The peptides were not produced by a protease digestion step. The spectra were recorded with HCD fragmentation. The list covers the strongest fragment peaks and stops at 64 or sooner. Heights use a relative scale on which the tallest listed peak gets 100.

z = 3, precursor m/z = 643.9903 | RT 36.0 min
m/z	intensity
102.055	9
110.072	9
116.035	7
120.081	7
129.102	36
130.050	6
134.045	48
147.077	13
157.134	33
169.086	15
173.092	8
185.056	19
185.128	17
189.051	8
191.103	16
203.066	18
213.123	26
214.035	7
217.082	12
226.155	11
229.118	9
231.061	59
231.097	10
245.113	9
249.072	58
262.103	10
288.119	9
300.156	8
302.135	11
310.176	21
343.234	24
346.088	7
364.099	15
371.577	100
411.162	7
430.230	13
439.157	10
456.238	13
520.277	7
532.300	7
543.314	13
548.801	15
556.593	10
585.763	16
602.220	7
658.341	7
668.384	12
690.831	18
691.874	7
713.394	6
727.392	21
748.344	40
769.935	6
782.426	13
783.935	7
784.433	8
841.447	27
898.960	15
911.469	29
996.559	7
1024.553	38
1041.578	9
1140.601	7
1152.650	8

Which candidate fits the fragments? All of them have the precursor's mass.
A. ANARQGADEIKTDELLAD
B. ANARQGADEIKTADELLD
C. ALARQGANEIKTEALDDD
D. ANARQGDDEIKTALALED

Result: C, ALARQGANEIKTEALDDD. Matched b and y ions per candidate: 2 for A, 2 for B, 15 for C and 2 for D.

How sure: 99%
Ions assigned: {"y1 +D": 134.045, "y2 +D": 249.072, "y3 +D": 364.099, "b2 +AL": 185.128, "b7": 668.384, "b8 +N": 782.426, "b9 +E": 911.469, "b9^2+": 456.238, "b10 +I": 1024.553, "b11 +K": 1152.650, "b13^2+ +TE": 691.874, "b14^2+ +A": 727.392, "b15^2+ +L": 783.935, "b16^2+ +D": 841.447, "b17^2+ +D": 898.960, "y1-H2O": 116.035, "y2-H2O": 231.061, "y3-H2O": 346.088, "a2": 157.134, "a10": 996.559, "int. LD": 229.118, "int. TE": 231.097, "int. ALD": 300.156, "int. TEA": 302.135, "int. IKT": 343.234, "int. KTEA": 430.230, "immonium E": 102.055, "b15^2+ M+1": 784.433}